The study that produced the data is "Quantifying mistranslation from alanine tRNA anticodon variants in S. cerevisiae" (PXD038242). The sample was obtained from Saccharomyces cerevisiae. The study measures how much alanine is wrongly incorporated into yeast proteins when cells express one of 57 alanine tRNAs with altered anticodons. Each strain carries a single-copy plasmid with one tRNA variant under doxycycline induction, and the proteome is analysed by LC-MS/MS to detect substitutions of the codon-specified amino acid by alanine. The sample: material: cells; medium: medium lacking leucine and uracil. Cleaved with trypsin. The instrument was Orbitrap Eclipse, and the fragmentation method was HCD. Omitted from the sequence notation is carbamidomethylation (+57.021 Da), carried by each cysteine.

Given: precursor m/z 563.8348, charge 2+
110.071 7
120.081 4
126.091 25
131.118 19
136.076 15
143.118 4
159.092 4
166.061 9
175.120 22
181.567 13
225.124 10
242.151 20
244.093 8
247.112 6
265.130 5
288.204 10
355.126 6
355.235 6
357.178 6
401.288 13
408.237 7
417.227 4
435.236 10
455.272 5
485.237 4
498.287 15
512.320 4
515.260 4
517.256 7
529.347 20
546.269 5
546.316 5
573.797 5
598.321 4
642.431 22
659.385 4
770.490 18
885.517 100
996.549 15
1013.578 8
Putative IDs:
1) LQDQLQLIR (confidence 99%)
Mods: none; Formula: C49H87N15O15; Share of listed intensity explained: 64%; Bond coverage: 8 of 8; Precursor neutral mass: 1125.655 Da; Residues the ladder does not order: none
Fragment assignments:
mz,ion
885.517,y7
175.120,y1
642.431,y5
529.347,y4
242.151,b2
770.490,y6
996.549,y8-NH3
498.287,y8-H2O²⁺
401.288,y3
225.124,b2-NH3
288.204,y2
244.093,int. QD
1013.578,y8
357.178,b3
355.235,int. LQL
485.237,b4
512.320,y4-NH3
598.321,b5